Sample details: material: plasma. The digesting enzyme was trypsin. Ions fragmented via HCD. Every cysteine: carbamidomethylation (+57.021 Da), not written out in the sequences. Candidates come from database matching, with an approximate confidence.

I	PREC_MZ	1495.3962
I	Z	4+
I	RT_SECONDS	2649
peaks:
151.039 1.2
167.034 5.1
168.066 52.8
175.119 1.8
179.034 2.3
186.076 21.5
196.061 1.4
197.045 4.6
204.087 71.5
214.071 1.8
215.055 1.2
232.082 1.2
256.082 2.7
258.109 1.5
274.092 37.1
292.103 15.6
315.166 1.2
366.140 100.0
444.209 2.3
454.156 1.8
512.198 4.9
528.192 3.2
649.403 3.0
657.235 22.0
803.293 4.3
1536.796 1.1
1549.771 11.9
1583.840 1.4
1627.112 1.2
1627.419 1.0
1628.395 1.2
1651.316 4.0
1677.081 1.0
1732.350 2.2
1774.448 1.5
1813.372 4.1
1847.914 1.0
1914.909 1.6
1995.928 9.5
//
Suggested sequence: unidentified
Precursor neutral mass: 5977.556 Da